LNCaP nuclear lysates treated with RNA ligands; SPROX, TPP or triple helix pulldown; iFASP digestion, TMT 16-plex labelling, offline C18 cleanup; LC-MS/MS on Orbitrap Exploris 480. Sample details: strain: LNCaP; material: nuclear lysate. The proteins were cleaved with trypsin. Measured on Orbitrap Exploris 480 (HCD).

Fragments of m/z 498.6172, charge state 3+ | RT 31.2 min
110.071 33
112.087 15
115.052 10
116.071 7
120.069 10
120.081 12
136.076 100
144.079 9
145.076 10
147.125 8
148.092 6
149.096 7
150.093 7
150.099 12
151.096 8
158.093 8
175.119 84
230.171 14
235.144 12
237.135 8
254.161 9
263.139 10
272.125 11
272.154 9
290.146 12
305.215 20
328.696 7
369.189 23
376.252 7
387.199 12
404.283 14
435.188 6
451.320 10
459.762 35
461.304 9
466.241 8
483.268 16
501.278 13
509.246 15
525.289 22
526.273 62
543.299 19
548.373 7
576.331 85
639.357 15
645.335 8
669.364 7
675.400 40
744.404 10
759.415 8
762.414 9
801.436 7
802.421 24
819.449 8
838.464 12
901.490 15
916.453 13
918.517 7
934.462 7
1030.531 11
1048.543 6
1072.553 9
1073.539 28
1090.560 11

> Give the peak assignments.
immonium R-NH3	112.09
immonium Y	136.08
y1-NH3	158.09
y1	175.12
int(VY-CO)	235.14
int(PR)	254.16
int(VY)	263.14
int(GDV)	272.13
y4²⁺	272.15
y2	290.15
whole tag	305.22
y5²⁺	328.70
int(PRD)	369.19
b1	404.28
int(GDVY)	435.19
y7²⁺	459.76
b2	461.30
y4-H2O	525.29
y4-NH3	526.27
y4	543.30
b3	576.33
y5-NH3	639.36
b4	675.40
y6-H2O	801.44
y6-NH3	802.42
y6	819.45
b5	838.46
y7-NH3	901.49
y7	918.52
y9-H2O	1072.55
y9-NH3	1073.54
y9	1090.56

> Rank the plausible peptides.
(+304.21)-VGDVYIPRDR - 0.99